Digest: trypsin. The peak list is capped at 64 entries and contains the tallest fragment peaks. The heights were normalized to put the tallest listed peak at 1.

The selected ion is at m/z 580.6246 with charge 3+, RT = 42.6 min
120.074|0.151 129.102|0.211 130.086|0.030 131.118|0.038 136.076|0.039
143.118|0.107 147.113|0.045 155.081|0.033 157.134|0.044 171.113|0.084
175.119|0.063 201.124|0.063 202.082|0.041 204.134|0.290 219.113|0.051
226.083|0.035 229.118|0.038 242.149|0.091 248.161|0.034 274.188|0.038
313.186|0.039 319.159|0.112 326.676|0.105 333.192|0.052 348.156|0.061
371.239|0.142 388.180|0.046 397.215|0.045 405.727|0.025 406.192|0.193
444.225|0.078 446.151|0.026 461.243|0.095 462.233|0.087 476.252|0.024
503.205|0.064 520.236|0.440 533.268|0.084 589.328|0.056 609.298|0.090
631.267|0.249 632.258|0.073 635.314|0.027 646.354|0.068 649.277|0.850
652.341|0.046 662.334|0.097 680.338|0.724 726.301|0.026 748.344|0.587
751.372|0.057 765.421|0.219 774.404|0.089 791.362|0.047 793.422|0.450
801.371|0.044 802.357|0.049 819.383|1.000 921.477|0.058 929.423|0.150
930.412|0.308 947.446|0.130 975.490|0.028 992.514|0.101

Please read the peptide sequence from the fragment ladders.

The precursor ion at m/z 580.6246 carries charge 3+, so its neutral mass is 1738.852 Da.

y fragments, read from the C-terminus, starting with one water and one proton (19.018):
y1 147.113: +128.095 = K
y2 204.134: +57.021 = G
y3 319.159: +115.025 = D
y4 406.192: +87.033 = S
y5 520.236: +114.044 = N
y6 649.277: +129.041 = E
y7 748.344: +99.067 = V
y8 819.383: +71.039 = A
y9 947.446: +128.063 = Q
From the last y ion to the intact peptide (MH+): 792.41 = a gap of unknown composition

Take a proton (1.007) as the start and read the b series from the N-terminus:
b ion 333.192: +332.185 = a gap of unknown composition
b ion 462.233: +129.041 = E
b ion 609.298: +147.065 = F
b ion 680.338: +71.040 = A
b ion 793.422: +113.084 = L/I
b ion 921.477: +128.055 = Q
b ion 992.514: +71.037 = A

Sequence with mass gaps: [332.185]EFALQAVENSDGK. Mass does not tell L from I, so L stands for either.

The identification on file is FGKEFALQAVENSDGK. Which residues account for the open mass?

FGK weighs 332.185, for the gap of 332.185.
Total: 1738.853 Da calculated, 1738.852 Da from the precursor.

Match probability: 0.99
Fragment annotation:
129.102 y1-18
130.086 y1-17
143.118 AV-28 internal
147.113 y1
171.113 AV internal
201.124 VE-28 internal
202.082 NS internal
204.134 y2
219.113 FA internal
229.118 VE internal
242.149 LQ internal
313.186 ALQ internal
319.159 y3
333.192 b3
348.156 EFA internal
388.180 y4-18
397.215 b7^2+
406.192 y4
444.225 b4-18
446.151 ENSD internal
461.243 b8^2+
462.233 b4
476.252 KEFA internal
503.205 y5-17
520.236 y5
609.298 b5
631.267 y6-18
649.277 y6
652.341 a6
662.334 b6-18
680.338 b6
748.344 y7
793.422 b7
801.371 y8-18
802.357 y8-17
819.383 y8
921.477 b8
929.423 y9-18
930.412 y9-17
947.446 y9
975.490 b9-17
992.514 b9